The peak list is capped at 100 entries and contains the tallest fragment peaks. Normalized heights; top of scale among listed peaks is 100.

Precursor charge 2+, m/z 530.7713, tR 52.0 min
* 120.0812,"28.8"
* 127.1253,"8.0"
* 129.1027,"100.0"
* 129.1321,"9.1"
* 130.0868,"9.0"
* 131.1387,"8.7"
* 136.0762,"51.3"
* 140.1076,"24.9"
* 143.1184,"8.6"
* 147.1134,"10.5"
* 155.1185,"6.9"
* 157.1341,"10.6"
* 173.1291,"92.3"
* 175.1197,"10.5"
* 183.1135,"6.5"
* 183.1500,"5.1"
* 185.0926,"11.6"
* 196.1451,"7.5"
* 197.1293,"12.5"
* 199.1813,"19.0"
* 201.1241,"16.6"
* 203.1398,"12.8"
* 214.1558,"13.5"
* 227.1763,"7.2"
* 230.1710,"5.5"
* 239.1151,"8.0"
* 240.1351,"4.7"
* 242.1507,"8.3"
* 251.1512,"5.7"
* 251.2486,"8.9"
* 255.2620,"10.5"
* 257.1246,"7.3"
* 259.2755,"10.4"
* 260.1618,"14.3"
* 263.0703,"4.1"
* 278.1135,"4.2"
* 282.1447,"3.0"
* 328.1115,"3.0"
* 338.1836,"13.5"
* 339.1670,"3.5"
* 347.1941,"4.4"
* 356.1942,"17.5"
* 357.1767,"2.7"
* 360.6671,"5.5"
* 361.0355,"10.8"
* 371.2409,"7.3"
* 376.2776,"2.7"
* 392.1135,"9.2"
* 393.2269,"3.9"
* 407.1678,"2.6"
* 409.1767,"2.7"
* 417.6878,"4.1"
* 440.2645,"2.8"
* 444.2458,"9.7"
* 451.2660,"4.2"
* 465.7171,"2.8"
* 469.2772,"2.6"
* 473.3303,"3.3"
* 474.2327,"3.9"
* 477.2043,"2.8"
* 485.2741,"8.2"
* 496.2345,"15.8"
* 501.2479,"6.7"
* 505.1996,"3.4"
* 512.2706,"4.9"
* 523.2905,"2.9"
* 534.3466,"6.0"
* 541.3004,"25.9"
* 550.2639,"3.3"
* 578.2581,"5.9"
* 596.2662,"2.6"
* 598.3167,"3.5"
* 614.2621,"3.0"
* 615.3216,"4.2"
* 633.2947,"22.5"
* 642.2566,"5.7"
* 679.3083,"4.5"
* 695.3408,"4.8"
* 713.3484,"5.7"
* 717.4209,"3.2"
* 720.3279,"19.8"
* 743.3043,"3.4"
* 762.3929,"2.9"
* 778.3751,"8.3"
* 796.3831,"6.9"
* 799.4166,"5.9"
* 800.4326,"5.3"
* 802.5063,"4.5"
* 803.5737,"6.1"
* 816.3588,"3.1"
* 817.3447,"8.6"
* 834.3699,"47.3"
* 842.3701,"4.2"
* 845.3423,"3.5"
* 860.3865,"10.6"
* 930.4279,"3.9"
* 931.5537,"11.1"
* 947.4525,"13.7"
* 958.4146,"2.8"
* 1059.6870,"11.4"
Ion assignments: 175.1197 = y1, 393.2269 = y3, 496.2345 = y4, 633.2947 = y5, 720.3279 = y6, 360.6671 = y6(2+), 834.3699 = y7, 417.6878 = y7(2+), 947.4525 = y8, 474.2327 = y8(2+), 227.1763 = b2, 816.3588 = y7-H2O, 817.3447 = y7-NH3, 409.1767 = y7-NH3(2+), 930.4279 = y8-NH3, 465.7171 = y8-NH3(2+), 199.1813 = a2, 328.1115 = internal SHC, 120.0812 = imm. F
Peptide candidates:
  ILNSHCFAR	very high
Modifications: none
Chemical formula: C46H73N15O12S
Share of listed intensity explained: 22%
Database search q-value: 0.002
Residues the ladder does not order: F7-A8

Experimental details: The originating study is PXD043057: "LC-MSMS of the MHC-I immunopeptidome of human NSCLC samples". The specimen is from Homo sapiens. No protease step here; the peptides were measured undigested. For these measurements the instrument was orbitrap.